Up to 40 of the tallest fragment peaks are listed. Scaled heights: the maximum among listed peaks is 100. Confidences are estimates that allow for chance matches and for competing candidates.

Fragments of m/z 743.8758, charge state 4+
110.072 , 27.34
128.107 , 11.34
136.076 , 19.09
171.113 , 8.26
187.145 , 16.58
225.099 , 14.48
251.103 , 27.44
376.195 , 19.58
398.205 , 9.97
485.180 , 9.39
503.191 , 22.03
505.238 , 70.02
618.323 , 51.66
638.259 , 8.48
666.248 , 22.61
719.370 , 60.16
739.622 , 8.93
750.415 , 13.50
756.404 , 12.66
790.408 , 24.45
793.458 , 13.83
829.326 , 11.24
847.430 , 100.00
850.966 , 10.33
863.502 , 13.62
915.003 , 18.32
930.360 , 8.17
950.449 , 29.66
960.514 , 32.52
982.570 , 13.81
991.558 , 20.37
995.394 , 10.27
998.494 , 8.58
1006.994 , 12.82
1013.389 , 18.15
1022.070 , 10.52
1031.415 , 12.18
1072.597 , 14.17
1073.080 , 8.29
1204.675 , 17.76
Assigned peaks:
376.20 → y3 +NSR
505.24 → y4 +E
618.32 → y5 +I
719.37 → y6 +T
790.41 → y7 +A
847.43 → y8 +G
960.51 → y9 +L
793.46 → y14²⁺
850.97 → y15²⁺ +D
915.00 → y16²⁺ +Q
1022.07 → y18²⁺ +TI
1072.60 → y19²⁺ +T
503.19 → b4
666.25 → b5 +Y
829.33 → b6 +Y
930.36 → b7 +T
1031.42 → b8 +T
950.45 → b15²⁺
1006.99 → b16²⁺ +I
485.18 → b4-H2O
251.10 → a2
638.26 → a5
739.62 → prec-NH3⁴⁺
171.11 → int(LG)
225.10 → int(SH)
110.07 → H immonium
136.08 → Y immonium
ID: DYSHYYTTIQDLRDKILGATIENSR (0.99)
Mods: none | Molecular formula: C130H202N36O44 | Monoisotopic mass: 2971.4676 Da | Precursor error: +2.2 ppm | Organism: Homo sapiens | Precursor neutral mass: 2971.474 Da

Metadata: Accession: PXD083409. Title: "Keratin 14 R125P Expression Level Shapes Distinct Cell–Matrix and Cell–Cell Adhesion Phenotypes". The sample analysed here came from Homo sapiens. Experimental condition: material: integrin adhesion complexes from keratinocytes; time: 72 h culture; extract: DTBP-crosslinked integrin adhesion complex isolation, in-gel trypsin digestion. Cleavage enzyme: trypsin. Which instrument? Q Exactive HF.